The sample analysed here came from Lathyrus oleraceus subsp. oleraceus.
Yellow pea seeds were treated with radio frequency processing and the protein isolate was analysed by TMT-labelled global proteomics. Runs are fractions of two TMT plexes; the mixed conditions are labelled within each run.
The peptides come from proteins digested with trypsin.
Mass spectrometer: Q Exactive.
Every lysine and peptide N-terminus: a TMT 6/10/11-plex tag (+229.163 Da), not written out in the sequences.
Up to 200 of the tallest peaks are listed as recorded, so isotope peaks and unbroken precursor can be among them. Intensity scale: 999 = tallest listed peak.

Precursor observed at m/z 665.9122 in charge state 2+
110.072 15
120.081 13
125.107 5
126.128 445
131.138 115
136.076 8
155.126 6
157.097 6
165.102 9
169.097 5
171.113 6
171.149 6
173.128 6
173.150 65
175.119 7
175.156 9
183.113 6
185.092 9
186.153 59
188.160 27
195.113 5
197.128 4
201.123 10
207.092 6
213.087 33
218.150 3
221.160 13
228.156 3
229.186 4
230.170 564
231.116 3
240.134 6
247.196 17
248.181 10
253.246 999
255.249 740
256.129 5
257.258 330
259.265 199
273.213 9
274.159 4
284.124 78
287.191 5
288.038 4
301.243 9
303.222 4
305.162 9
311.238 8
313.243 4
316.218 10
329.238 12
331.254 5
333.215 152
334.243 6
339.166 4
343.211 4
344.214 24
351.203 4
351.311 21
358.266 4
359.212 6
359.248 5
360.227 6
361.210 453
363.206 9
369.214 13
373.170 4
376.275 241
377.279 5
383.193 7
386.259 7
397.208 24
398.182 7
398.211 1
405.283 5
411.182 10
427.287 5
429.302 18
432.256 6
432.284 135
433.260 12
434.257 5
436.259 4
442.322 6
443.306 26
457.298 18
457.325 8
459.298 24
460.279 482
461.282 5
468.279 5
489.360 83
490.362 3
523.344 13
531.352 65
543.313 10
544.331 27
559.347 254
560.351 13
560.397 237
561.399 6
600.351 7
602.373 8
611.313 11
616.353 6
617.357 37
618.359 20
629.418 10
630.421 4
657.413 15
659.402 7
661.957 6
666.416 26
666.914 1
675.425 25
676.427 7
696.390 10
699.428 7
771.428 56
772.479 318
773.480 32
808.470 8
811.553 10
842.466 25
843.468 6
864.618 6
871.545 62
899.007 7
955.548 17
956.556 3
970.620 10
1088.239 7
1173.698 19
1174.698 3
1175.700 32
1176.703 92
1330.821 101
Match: MVVPDALK [0.99]
PTMs: only the fixed ones
Molecular formula: C55[13C]8H109N11[15N]2O15S
Error: +0.2 ppm
Cleavages seen: 7 of 7
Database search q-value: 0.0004
Residues the ladder does not order: none
Interpreted peaks: 126.128 (tag reporter), 131.138 (tag reporter), 185.092 (internal PD-CO), 197.128 (internal VP), 213.087 (internal PD), 230.170 (intact tag), 284.124 (internal PDA), 333.215 (a1), 358.266 (y1-H2O), 359.248 (y1-NH3), 361.210 (b1), 376.275 (y1), 377.279 (y1 iso1), 383.193 (internal VPDA), 397.208 (internal PDAL), 398.211 (internal PDAL iso1), 432.284 (a2), 460.279 (b2), 461.282 (b2 iso1), 489.360 (y2), 490.362 (y2 iso1), 531.352 (a3), 559.347 (b3), 560.351 (b3 iso1), 560.397 (y3), 561.399 (y3 iso1), 657.413 (y4-H2O), 675.425 (y4), 676.427 (y4 iso1), 771.428 (b5), 772.479 (y5), 773.480 (y5 iso1), 842.466 (b6), 843.468 (b6 iso1), 871.545 (y6), 955.548 (b7), 956.556 (b7 iso1), 970.620 (y7), 1330.821 (p)